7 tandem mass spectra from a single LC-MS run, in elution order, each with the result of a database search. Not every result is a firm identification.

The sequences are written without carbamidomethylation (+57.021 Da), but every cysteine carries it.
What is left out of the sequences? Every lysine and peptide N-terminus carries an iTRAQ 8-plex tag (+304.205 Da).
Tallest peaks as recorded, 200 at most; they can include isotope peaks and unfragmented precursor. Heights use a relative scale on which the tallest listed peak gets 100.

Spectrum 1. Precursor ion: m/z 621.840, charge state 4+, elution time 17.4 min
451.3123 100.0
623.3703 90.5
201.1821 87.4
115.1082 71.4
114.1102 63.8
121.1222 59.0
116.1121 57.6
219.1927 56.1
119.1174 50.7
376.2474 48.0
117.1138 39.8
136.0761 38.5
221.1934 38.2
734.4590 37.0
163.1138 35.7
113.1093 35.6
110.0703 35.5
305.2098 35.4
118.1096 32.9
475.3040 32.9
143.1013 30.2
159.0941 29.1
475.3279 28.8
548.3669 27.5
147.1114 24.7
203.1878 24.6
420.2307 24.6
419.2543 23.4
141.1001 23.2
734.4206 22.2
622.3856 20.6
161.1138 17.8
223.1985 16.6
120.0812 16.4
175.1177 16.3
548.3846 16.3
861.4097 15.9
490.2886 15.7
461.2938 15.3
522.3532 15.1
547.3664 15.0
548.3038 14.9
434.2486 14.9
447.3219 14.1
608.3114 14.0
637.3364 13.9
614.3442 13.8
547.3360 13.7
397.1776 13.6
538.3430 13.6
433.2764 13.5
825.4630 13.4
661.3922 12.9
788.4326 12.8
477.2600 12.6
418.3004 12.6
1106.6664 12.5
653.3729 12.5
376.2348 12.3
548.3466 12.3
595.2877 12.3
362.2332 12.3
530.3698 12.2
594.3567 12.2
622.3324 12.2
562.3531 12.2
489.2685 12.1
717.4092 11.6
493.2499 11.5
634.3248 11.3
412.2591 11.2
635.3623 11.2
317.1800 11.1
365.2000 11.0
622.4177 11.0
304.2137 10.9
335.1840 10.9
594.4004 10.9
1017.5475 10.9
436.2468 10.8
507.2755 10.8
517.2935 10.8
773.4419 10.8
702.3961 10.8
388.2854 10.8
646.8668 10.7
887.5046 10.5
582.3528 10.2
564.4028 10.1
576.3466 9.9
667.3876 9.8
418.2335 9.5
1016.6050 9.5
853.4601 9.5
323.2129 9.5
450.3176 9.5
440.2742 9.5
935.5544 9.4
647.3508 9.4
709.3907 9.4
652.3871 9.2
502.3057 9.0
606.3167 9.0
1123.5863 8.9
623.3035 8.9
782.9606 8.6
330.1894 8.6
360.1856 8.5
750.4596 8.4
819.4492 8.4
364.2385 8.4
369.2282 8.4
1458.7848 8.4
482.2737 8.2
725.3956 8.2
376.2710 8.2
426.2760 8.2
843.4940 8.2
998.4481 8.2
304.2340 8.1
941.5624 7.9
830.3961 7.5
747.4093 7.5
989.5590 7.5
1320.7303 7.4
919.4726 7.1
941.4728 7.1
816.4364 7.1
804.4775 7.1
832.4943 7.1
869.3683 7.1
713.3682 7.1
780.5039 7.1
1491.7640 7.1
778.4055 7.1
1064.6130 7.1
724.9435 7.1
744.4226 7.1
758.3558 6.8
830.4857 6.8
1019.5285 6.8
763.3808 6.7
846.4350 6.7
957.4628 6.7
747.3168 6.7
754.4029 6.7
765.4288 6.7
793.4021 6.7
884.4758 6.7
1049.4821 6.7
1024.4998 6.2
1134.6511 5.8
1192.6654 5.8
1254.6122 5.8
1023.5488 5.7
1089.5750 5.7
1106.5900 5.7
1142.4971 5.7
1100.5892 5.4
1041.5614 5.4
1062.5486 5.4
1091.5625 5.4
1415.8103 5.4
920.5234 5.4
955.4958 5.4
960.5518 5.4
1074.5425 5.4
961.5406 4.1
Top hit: ENLGTIIWPGDSYSVPK
How sure: 55%
Other possibilities: ELLGWEMVDELLVNSK selected as M+1, probability 10%
Peak labels, taking the likeliest candidate: y1+ = 451.3123, tag reporter = 115.1082, tag reporter = 114.1102, tag reporter = 121.1222, tag reporter = 116.1121, tag reporter = 119.1174, tag reporter = 117.1138, imm Y = 136.0761, y4+ = 734.4590, tag reporter = 113.1093, cleaved tag = 305.2098, tag reporter = 118.1096, imm W = 159.0941, y2+ = 548.3669, b2+ = 548.3038, b1+ = 434.2486, b3+ = 661.3922, y16-NH3++ = 1017.5475, y5-H2O++ = 440.2742, b5+ = 819.4492

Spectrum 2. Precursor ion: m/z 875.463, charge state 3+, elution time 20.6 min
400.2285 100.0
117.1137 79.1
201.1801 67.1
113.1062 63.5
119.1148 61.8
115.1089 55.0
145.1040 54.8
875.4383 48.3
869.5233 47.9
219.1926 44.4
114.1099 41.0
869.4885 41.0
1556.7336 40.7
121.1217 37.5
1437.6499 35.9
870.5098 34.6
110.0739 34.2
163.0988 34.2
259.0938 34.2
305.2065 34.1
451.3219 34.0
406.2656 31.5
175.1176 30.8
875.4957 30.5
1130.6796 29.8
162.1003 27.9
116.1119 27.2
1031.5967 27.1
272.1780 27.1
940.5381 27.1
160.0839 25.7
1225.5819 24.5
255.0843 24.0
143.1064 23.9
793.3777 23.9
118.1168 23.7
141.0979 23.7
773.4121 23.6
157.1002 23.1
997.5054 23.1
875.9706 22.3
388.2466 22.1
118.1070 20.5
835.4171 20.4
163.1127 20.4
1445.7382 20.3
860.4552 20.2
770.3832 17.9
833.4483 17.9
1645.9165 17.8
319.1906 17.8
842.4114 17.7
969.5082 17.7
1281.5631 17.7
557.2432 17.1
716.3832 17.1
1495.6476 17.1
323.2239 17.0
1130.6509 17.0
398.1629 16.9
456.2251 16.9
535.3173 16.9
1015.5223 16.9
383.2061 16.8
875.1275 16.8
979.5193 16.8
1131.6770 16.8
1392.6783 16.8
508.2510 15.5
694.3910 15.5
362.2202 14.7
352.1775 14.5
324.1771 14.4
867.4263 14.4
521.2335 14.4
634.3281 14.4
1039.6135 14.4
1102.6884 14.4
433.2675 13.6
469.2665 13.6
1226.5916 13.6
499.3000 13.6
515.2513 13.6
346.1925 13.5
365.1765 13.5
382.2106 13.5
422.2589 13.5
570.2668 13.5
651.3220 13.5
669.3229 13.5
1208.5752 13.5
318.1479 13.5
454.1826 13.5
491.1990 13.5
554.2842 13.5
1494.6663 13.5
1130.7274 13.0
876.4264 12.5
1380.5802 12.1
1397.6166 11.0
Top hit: GRLELSAVPSSYCSGQLDPQR
How sure: 45%
Other possibilities: none close
Peak labels: y3+ = 400.2285, tag reporter = 117.1137, tag reporter = 113.1062, tag reporter = 119.1148, tag reporter = 115.1089, tag reporter = 114.1099, tag reporter = 121.1217, y1+ = 175.1176, b8+ = 1130.6796, tag reporter = 116.1119, b7+ = 1031.5967, tag reporter = 118.1168, tag reporter = 118.1070, y3-NH3+ = 383.2061, b8+ 13C = 1131.6770, a8+ = 1102.6884, y4+ = 515.2513, y13+ = 1494.6663, y12-NH3+ = 1380.5802, y12+ = 1397.6166

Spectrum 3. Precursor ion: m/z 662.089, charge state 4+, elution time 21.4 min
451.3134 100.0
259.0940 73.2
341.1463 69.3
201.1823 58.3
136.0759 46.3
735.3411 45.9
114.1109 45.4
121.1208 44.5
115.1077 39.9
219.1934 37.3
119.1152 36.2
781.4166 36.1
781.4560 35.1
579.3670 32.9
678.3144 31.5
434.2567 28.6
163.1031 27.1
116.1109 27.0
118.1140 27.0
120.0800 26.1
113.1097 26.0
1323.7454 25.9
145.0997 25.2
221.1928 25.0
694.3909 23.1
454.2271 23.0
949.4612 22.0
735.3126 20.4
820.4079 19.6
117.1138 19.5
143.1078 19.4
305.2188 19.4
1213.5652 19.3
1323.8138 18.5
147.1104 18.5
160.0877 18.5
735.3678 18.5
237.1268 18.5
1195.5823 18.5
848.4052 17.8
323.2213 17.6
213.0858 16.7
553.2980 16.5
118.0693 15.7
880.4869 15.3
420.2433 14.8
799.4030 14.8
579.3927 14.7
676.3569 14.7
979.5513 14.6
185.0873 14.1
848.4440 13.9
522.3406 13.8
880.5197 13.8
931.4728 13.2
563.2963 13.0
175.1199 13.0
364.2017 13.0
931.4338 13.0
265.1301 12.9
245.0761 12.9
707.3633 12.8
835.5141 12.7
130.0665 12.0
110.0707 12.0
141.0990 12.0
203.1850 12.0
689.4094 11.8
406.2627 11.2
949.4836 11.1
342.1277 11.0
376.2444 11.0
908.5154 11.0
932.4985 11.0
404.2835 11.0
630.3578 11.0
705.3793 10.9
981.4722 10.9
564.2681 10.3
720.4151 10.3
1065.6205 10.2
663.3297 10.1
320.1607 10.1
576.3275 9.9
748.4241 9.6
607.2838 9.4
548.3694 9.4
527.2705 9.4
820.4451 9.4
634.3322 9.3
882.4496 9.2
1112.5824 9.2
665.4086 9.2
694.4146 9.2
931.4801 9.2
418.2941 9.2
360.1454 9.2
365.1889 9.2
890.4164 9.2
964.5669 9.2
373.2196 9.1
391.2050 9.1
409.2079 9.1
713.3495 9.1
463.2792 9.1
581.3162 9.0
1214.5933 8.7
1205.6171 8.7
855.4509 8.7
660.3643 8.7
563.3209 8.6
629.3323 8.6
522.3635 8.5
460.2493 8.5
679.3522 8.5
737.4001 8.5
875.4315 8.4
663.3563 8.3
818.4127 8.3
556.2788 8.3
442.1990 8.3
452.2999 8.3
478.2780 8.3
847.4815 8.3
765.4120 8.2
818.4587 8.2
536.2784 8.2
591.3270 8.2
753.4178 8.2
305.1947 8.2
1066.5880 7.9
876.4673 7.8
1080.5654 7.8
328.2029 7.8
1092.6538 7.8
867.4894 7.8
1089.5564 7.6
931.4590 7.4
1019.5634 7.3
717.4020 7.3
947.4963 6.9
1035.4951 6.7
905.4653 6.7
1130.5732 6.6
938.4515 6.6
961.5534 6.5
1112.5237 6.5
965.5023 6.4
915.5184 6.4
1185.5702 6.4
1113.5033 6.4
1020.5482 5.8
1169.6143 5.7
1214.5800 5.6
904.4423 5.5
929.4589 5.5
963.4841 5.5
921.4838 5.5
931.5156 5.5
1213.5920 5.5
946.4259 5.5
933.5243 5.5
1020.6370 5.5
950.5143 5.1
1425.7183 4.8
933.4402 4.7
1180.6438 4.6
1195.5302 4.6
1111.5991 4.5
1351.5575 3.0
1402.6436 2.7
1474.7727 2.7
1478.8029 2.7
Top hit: none found

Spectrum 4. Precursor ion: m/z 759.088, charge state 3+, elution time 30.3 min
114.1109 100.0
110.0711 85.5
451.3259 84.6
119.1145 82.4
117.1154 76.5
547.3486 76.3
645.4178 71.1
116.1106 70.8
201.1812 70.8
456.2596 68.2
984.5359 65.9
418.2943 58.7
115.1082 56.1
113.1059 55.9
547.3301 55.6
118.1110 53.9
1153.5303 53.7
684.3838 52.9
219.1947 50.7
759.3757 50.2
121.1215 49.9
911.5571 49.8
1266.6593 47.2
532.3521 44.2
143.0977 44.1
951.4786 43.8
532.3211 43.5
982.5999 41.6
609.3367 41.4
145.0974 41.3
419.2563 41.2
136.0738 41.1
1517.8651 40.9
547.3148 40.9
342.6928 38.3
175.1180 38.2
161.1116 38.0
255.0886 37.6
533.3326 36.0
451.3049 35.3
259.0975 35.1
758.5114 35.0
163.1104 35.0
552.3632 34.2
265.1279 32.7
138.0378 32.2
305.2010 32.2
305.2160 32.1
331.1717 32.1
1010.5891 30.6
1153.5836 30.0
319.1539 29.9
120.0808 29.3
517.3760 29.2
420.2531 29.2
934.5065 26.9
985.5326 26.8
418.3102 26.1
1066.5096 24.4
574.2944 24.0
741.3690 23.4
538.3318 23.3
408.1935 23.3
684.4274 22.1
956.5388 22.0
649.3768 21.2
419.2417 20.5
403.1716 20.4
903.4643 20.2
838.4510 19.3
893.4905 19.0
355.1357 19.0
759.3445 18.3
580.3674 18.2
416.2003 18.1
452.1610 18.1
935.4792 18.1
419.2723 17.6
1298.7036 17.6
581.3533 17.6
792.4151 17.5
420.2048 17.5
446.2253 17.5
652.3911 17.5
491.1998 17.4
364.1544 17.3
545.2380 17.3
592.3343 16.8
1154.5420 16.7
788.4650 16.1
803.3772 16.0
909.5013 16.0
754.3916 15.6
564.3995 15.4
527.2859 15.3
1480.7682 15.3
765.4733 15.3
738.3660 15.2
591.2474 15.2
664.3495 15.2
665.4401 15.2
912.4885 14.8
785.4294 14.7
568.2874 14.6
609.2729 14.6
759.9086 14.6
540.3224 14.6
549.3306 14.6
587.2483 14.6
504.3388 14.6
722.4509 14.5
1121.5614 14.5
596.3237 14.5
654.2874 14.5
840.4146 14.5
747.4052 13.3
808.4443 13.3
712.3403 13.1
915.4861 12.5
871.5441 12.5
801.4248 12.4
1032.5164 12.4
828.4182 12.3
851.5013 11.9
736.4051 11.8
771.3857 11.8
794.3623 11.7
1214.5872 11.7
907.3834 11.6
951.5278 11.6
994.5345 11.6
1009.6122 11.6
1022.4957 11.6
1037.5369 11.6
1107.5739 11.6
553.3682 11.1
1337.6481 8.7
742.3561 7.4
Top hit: LEHINVLSNNVEYLASR
How sure: 75%
Other possibilities: none close
Peak labels: tag reporter = 114.1109, imm H = 110.0711, tag reporter = 119.1145, tag reporter = 117.1154, tag reporter = 116.1106, b5++ = 456.2596, b1+ = 418.2943, tag reporter = 115.1082, tag reporter = 113.1059, b2+ = 547.3301, tag reporter = 118.1110, b3+ = 684.3838, tag reporter = 121.1215, y8+ = 951.4786, y5+ = 609.3367, imm Y = 136.0738, y1+ = 175.1180, b6+ = 1010.5891, b5-H2O+ = 893.4905, y6+ = 738.3660, b13++ = 915.4861

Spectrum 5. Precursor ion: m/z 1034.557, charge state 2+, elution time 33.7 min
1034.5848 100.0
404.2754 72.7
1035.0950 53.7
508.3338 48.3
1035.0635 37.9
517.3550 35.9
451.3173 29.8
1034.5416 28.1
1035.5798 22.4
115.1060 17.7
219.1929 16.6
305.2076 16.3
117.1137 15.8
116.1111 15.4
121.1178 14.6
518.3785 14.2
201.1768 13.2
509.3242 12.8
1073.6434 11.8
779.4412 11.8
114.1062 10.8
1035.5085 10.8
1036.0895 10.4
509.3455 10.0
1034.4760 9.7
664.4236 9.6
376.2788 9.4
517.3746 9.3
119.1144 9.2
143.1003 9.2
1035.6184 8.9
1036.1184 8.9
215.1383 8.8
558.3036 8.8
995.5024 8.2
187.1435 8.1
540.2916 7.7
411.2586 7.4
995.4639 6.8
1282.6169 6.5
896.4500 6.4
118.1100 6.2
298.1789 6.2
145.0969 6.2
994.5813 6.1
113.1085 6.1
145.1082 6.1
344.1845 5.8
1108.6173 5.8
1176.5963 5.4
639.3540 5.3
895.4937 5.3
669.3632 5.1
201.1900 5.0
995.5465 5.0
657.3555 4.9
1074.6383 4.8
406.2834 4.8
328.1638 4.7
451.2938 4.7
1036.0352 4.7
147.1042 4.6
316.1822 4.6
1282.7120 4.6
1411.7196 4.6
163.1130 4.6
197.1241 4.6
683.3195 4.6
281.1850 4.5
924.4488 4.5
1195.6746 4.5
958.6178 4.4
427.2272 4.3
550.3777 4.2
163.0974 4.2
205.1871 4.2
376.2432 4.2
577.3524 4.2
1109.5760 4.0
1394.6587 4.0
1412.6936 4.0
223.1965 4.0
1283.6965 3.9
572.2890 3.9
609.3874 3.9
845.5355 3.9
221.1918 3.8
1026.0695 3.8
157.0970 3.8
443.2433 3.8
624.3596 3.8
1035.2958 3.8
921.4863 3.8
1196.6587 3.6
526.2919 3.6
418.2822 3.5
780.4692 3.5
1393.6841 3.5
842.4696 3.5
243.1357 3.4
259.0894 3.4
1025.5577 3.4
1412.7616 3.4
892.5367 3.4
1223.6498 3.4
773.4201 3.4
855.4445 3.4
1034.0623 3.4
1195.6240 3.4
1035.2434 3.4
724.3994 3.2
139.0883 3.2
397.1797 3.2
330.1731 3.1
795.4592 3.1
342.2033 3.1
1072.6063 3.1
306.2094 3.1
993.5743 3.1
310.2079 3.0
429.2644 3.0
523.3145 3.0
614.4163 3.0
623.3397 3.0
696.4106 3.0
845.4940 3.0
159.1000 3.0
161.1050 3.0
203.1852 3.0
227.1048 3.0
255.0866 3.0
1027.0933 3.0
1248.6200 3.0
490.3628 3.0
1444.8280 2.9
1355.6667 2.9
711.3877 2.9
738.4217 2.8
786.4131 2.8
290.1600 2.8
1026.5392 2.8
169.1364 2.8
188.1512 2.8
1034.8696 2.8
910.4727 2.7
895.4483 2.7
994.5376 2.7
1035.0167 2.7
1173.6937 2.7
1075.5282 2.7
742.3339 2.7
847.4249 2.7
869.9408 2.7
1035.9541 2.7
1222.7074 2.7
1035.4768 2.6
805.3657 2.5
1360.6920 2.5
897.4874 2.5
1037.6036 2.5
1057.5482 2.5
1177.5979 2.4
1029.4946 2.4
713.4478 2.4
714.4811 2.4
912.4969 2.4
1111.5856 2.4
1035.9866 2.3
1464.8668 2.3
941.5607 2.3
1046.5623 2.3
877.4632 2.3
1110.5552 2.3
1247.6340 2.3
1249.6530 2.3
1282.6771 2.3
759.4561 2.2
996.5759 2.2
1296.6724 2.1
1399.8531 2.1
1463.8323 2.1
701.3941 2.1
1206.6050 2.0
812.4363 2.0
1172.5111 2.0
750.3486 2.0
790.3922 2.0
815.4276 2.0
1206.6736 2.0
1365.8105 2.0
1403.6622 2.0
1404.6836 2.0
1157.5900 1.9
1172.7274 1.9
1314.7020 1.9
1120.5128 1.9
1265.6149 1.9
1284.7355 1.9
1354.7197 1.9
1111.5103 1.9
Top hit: not identified

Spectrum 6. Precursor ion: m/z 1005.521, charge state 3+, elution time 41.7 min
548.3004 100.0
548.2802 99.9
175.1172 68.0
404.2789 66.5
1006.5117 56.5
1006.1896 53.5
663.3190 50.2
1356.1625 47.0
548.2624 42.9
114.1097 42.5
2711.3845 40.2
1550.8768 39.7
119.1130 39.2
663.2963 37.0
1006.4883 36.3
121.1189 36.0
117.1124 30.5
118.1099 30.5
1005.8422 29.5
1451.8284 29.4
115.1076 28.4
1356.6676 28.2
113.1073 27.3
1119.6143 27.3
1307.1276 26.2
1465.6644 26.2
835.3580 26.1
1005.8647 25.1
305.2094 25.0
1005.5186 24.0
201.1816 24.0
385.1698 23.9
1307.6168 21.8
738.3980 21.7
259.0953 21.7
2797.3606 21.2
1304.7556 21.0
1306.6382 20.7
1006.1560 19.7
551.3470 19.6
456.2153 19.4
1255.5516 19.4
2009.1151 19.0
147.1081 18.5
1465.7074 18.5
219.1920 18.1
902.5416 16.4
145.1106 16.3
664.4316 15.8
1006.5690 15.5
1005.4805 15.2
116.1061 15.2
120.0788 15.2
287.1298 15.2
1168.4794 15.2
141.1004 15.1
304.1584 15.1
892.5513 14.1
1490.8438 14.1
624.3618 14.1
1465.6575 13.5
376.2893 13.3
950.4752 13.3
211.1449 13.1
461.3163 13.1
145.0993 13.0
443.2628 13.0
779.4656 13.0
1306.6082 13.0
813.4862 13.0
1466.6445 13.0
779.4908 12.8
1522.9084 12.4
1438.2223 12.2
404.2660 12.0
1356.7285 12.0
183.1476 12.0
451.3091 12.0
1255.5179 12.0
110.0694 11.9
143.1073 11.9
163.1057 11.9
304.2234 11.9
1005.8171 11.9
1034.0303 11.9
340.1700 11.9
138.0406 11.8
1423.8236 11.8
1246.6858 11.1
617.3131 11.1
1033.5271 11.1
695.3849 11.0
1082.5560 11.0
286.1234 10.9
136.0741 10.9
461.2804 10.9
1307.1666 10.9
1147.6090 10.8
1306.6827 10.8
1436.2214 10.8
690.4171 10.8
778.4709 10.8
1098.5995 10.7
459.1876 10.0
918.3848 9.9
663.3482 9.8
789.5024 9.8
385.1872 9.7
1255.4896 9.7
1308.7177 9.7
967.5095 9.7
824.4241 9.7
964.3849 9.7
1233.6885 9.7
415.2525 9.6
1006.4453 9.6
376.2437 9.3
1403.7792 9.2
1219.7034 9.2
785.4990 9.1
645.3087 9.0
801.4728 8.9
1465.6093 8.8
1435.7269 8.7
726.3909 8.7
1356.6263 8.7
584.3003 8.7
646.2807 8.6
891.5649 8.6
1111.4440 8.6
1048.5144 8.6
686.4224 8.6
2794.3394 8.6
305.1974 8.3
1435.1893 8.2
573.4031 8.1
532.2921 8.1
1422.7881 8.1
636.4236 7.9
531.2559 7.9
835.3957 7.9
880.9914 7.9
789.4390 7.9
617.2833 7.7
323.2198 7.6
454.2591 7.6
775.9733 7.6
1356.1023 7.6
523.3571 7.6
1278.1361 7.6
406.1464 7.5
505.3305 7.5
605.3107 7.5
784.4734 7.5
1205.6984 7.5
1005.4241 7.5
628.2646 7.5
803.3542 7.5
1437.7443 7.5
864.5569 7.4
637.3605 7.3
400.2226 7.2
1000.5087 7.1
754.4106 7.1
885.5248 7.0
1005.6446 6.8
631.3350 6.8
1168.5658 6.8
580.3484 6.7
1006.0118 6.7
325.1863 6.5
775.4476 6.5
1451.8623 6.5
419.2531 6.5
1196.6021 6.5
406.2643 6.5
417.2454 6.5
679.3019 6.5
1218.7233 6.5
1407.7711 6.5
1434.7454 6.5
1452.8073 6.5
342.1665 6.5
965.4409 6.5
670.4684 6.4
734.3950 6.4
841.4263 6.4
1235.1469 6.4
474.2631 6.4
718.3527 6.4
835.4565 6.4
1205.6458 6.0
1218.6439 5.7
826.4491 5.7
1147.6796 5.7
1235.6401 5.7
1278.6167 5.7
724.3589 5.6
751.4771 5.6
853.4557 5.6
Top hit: no reliable match

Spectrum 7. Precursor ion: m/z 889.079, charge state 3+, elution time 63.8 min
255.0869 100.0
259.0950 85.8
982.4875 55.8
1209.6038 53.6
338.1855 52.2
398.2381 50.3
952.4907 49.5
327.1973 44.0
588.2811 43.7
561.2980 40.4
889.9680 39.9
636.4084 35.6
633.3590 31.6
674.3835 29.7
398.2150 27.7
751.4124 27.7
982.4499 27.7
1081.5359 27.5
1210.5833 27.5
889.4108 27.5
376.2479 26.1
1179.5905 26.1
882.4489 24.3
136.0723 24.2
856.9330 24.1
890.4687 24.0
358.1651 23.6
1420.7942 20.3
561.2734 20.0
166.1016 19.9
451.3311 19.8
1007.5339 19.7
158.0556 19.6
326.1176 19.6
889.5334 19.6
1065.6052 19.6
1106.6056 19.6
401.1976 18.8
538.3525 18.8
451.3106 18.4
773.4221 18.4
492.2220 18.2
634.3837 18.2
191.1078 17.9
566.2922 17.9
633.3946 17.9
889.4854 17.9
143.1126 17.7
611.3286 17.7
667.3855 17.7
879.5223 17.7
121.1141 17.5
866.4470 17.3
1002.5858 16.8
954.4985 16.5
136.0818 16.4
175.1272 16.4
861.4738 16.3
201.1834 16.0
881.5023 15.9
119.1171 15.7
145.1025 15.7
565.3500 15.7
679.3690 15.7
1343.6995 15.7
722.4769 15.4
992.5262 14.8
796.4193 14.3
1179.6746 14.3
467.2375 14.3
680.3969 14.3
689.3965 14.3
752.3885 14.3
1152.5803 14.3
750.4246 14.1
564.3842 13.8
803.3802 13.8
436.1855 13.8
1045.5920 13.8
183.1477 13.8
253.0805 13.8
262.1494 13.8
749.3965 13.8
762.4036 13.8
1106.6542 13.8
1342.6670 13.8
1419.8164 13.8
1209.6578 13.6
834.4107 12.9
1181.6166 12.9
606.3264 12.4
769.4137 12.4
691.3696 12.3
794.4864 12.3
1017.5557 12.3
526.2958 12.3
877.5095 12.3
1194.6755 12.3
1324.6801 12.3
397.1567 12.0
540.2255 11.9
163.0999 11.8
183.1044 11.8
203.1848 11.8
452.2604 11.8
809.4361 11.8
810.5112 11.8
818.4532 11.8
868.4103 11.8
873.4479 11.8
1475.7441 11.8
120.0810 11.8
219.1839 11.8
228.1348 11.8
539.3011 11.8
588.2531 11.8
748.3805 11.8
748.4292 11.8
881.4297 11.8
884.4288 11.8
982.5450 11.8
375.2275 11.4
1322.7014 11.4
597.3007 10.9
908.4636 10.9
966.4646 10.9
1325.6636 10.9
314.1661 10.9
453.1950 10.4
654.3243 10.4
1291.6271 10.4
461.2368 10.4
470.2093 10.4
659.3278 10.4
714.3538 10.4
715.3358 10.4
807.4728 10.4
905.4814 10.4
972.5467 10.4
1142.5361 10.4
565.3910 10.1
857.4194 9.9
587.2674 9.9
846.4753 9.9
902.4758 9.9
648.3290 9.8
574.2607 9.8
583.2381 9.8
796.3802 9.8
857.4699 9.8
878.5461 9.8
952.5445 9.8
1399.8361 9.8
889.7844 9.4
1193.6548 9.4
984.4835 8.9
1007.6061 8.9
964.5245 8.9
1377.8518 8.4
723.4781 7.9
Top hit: none found

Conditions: The sample was sourced from Arachis hypogaea. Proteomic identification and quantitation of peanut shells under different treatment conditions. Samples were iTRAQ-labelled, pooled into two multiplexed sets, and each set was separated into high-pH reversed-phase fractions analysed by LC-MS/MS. The sample: run type: fraction series; material: shell; extract: high-pH reversed-phase peptide fraction; itraq channels: mixed treatment conditions. enzyme=trypsin. Recorded on TripleTOF 5600.